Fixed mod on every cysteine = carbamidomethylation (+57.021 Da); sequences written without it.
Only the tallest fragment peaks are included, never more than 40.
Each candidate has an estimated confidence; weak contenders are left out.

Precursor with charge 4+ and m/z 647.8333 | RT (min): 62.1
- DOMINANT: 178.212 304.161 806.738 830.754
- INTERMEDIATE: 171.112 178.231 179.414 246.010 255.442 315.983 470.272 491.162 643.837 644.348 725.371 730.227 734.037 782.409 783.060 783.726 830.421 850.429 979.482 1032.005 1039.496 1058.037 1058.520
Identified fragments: y2 (304.161), y11²⁺ (643.837), y12²⁺ (725.371), y16²⁺ (979.482), y17³⁺ (734.037), y18³⁺ (783.060), y19³⁺ (806.738), y20³⁺ (830.421), b2 (171.112), y20³⁺+i (830.754)
Shortlist: {"VAAFK[GG]EEHIYPTIIGTERDER": "90%"}
Modifications: a diglycine remnant of ubiquitin on K5; Mass error: +0.4 ppm; Bond coverage: 8 of 20; Neutral mass: 2587.304 Da; Order taken from the database: E6-I9, P11-D19, E20-R21

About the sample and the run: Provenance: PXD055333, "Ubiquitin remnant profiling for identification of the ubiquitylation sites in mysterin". Taxonomy: Homo sapiens. Conditions of this sample: strain: HEK293T; material: cells; genotype: mysterin RING finger mutant (H4014N) overexpression; extract: K-ε-GG ubiquitin remnant peptide enrichment. The protein sample was treated with trypsin for digestion. Instrument: Orbitrap Fusion Lumos; fragmentation: HCD.